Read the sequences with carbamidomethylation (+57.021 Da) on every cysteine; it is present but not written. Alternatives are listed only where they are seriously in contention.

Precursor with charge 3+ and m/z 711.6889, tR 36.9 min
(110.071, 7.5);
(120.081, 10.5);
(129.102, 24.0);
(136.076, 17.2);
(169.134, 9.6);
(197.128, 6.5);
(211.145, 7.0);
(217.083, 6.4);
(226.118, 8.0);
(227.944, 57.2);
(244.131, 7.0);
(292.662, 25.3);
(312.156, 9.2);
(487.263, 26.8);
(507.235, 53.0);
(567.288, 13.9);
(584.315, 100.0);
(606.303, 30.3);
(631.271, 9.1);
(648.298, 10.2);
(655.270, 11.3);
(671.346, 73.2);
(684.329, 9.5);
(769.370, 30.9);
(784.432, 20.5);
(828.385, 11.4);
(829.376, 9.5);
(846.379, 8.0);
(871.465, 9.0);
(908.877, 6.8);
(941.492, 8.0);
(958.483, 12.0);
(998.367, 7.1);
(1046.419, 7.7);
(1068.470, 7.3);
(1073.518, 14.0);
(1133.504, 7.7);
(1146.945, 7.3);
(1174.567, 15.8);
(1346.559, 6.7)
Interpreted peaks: y4 = 487.263; y4++ = 244.131; y5 = 584.315; y5++ = 292.662; y6 = 671.346; y7 = 784.432; y8 = 871.465; y9 = 958.483; y10 = 1073.518; y11 = 1174.567; b5 = 648.298; y5-NH3 = 567.288; b2-H2O++ = 120.081; b5-NH3 = 631.271; b7-H2O = 828.385; b7-NH3 = 829.376; int(TD) = 217.083
Leading candidate: QKEFDPTITDSSLSPPSQR (0.99)
Molecular formula: C91H145N25O34
Monoisotopic mass: 2132.0386 Da
Cleavages seen: 9 of 18
Measured neutral mass: 2132.045 Da
Residues the ladder does not order: Q1-D5, P6-I8, P16-R19

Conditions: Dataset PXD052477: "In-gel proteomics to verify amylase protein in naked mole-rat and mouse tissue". The study's record names Mus musculus and Heterocephalus glaber. Recorded for this sample: extract: in-gel tryptic digest. enzyme=trypsin. Run on Orbitrap Exploris 480, fragmented with HCD.